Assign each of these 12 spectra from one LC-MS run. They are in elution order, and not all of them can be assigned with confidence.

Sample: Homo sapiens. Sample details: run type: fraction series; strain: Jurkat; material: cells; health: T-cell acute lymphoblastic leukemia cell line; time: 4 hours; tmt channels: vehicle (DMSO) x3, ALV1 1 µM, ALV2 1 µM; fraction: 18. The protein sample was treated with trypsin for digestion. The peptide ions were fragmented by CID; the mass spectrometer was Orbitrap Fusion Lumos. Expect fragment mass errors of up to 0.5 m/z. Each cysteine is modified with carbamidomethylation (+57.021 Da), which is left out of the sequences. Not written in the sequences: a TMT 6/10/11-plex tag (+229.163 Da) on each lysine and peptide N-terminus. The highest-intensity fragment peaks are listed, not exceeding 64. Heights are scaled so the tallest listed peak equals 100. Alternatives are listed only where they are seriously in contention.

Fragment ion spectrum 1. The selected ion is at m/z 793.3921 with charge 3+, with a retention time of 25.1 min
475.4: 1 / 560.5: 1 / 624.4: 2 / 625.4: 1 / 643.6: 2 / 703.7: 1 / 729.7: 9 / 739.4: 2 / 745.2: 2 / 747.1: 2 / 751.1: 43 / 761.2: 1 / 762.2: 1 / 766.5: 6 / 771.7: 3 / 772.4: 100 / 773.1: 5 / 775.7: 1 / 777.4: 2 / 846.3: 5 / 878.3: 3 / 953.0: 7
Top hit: unassigned

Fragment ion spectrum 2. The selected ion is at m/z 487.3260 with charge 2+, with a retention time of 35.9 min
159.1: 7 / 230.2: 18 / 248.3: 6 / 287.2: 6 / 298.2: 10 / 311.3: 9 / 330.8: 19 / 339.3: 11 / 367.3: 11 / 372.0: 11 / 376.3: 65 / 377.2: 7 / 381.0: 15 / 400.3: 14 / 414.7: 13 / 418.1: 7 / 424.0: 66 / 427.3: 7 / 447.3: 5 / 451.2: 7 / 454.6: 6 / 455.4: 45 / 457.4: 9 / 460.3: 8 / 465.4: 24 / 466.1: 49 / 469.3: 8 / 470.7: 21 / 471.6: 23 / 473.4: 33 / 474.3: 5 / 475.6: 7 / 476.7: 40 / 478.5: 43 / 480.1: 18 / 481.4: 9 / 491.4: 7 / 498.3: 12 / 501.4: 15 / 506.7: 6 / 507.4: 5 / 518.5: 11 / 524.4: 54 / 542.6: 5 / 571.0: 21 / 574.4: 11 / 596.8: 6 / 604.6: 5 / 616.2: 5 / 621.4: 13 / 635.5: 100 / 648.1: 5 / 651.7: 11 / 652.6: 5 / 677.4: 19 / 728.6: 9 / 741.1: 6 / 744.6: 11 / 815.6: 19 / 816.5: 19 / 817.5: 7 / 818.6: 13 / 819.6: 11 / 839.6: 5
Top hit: unassigned

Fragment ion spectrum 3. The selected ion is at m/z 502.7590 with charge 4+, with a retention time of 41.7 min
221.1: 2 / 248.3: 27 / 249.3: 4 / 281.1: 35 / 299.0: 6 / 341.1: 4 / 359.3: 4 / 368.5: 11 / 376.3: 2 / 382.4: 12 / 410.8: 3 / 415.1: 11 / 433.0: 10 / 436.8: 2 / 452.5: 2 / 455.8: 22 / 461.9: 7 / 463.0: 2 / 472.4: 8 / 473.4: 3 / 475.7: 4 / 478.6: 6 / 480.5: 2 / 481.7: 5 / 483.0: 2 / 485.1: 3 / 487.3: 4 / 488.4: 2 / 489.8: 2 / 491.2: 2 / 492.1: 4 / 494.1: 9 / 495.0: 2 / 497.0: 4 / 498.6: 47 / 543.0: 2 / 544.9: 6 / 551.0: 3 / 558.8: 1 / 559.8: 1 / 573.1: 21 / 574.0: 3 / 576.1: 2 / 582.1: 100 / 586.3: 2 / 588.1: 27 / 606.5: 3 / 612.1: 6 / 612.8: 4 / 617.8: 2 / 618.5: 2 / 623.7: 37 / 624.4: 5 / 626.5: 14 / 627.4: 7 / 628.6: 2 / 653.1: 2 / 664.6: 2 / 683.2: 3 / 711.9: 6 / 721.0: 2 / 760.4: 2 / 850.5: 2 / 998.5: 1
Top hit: unknown

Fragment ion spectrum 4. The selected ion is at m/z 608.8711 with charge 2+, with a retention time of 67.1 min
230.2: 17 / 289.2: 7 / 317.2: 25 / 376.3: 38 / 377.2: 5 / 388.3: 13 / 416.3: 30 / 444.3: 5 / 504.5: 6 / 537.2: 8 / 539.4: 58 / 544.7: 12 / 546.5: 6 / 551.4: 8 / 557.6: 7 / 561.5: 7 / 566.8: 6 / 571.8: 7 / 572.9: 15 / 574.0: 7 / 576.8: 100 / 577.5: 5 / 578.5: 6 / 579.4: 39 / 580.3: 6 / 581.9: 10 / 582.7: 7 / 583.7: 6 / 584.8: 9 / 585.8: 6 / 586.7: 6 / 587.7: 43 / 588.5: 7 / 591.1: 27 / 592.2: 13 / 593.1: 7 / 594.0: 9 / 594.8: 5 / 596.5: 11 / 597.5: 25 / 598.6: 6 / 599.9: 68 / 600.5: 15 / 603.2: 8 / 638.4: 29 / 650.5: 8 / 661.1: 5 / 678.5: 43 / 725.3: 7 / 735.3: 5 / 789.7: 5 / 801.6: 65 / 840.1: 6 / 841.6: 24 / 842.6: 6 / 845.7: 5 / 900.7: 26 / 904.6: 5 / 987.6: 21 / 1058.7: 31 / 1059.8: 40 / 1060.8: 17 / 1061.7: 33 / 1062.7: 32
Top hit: unassigned

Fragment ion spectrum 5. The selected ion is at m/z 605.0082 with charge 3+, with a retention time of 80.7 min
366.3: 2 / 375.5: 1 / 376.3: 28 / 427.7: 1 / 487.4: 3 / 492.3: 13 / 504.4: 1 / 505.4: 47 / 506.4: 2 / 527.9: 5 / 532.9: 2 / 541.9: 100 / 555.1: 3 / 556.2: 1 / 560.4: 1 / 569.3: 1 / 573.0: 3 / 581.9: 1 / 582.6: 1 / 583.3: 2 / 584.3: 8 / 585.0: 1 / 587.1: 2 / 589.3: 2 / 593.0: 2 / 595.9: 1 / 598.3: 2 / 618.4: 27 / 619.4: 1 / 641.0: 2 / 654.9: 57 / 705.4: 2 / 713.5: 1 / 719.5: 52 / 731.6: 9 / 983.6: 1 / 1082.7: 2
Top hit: HTDAAEEVLLEK
Confidence in the match: fairly high, 95%
Elemental formula: C74[13C]8H135N17[15N]2O26
Labelled peaks: y1 376.3 | y2 505.4 | y3 618.4 | y4 731.6 | b7 983.6 | b7^2+ 492.3 | b8 1082.7 | b8^2+ 541.9 | b9^2+ 598.3 | b10^2+ 654.9 | b11^2+ 719.5 | y2-H2O 487.4 | y2 isotope 506.4 | y3 isotope 619.4

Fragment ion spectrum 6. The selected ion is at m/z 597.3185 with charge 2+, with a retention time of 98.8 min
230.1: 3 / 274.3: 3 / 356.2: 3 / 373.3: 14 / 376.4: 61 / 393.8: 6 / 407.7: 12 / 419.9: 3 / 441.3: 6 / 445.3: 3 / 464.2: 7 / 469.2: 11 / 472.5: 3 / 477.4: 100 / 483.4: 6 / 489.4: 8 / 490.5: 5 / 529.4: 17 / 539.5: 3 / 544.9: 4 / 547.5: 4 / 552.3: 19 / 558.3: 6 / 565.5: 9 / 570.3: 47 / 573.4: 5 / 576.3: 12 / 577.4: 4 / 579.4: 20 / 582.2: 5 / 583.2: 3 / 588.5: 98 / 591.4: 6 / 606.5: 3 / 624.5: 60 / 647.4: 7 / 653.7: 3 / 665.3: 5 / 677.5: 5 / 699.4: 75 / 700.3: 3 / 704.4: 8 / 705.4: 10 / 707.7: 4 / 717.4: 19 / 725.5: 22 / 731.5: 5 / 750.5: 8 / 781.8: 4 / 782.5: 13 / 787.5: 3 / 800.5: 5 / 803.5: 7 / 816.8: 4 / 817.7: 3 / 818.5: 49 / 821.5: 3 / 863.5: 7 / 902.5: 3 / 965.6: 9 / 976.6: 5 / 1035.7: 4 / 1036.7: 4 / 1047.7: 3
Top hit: unknown

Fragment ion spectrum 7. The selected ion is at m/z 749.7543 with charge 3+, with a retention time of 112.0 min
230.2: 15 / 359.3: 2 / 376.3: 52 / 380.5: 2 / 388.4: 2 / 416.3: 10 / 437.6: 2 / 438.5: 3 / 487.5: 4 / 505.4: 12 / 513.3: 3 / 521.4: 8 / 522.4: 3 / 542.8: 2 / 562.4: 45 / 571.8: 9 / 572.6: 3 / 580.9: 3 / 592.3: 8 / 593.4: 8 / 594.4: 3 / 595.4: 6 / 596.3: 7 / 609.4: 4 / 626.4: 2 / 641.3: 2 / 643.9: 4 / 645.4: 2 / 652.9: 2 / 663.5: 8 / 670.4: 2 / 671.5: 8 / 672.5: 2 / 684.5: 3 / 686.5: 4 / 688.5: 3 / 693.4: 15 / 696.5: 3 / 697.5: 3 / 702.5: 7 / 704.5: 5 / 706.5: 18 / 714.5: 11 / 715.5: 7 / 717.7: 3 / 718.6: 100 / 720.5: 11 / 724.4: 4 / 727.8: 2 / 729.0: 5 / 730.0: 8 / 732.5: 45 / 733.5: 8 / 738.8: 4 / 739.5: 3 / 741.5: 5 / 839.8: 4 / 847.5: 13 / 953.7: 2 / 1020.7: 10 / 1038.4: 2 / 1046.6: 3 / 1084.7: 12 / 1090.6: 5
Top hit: no confident match

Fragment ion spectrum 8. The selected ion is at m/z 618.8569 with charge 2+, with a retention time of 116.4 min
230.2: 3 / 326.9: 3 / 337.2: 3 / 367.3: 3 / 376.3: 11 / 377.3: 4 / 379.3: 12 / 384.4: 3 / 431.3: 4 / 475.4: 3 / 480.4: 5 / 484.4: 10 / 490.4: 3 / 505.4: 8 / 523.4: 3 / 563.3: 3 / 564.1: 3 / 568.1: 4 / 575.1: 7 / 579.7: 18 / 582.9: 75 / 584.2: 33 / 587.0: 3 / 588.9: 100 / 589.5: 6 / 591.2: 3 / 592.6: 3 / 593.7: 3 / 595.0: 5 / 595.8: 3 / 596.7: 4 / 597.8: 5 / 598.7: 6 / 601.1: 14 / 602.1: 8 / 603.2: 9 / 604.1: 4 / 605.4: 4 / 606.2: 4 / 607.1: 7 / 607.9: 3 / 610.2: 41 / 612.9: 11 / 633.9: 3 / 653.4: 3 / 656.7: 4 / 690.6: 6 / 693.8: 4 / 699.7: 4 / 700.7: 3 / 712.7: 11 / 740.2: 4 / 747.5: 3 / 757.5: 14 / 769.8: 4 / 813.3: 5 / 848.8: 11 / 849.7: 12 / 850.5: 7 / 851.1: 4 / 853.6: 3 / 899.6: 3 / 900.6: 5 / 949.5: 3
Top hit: no reliable match

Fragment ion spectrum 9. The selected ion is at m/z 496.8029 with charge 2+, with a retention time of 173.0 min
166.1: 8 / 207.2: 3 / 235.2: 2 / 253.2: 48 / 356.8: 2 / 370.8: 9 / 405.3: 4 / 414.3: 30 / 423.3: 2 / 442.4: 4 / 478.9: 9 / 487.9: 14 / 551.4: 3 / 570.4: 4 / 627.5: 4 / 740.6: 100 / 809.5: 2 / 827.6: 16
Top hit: unknown

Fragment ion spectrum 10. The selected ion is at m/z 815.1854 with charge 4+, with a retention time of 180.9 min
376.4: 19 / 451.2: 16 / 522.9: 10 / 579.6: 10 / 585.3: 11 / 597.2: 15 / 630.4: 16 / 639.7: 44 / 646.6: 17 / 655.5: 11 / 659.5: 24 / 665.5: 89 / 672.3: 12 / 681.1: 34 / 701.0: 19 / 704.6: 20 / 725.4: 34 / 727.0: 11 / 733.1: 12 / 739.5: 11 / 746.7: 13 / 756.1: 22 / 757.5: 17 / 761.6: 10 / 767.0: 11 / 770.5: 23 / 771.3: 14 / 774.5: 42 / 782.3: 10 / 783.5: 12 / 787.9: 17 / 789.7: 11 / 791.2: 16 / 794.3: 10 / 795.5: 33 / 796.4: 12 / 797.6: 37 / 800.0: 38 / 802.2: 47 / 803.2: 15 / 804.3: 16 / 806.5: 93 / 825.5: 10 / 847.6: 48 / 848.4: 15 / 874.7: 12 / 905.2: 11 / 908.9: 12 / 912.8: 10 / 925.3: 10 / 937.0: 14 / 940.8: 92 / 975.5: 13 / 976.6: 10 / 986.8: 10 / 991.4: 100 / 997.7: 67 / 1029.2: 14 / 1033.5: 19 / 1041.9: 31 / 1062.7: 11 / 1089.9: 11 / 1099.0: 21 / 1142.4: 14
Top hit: LIFTIGTSNTTGESDTVVWNEIHHK
Confidence in the match: fairly high, 95%
Elemental formula: C140[13C]8H231N35[15N]2O45
Labelled peaks: y1 376.4 | y8^2+ 646.6 | y12^2+ 847.6 | y14^2+ 940.8 | y15^2+ 991.4 | y16^2+ 1041.9 | y18^2+ 1142.4 | y19^3+ 795.5 | b4 704.6 | b6 874.7 | b7 975.5 | b8 1062.7 | b18^2+ 1033.5 | b3-H2O 585.3

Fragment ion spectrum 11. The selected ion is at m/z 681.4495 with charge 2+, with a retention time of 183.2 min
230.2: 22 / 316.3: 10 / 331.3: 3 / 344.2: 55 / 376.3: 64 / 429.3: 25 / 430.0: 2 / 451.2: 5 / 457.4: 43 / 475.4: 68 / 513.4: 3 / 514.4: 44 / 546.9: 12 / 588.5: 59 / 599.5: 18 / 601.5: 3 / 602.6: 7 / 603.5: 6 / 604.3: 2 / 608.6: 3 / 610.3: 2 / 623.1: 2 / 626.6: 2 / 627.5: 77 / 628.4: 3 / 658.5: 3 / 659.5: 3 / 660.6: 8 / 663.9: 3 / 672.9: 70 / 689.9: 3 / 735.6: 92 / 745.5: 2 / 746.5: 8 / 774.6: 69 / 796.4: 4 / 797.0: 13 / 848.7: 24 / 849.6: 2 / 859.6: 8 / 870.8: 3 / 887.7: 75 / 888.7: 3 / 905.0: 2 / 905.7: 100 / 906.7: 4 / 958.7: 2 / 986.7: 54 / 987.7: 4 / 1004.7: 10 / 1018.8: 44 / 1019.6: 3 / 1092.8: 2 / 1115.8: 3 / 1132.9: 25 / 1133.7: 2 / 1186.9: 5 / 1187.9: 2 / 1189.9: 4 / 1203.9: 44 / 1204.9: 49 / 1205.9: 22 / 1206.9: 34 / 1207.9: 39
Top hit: NLGLFIVK
Confidence in the match: fairly high, 95%
Elemental formula: C60[13C]8H114N12[15N]2O14
Labelled peaks: y1 376.3 | y2 475.4 | y3 588.5 | y4 735.6 | y5 848.7 | y6 905.7 | y7 1018.8 | b1 344.2 | b2 457.4 | b3 514.4 | b4 627.5 | b5 774.6 | b6 887.7 | b7 986.7 | a1 316.3 | a2 429.3 | a4 599.5 | a5 746.5 | a6 859.6 | a7 958.7 | precursor-H2O^2+ 672.9 | b4 isotope 628.4 | y5 isotope 849.6 | y6 isotope 906.7 | b7 isotope 987.7 | y7 isotope 1019.6

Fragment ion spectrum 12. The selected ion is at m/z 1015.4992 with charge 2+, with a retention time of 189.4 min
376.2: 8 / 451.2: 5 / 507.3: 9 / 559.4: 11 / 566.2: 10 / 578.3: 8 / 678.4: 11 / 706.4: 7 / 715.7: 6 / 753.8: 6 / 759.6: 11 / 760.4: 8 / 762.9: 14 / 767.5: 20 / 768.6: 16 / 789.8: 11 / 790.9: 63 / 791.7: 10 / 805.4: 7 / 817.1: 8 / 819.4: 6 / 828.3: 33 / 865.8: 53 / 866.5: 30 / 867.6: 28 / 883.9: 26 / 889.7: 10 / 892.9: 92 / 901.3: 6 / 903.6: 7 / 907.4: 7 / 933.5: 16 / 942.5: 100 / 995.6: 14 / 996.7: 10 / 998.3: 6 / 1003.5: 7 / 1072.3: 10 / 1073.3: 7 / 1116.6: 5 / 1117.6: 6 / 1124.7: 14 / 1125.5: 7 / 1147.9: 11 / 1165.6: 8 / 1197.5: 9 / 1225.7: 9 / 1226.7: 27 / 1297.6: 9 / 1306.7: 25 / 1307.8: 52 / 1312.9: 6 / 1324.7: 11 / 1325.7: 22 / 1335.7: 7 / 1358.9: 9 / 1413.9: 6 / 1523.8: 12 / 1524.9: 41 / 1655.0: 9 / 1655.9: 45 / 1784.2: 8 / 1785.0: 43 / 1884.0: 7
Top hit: no peptide assigned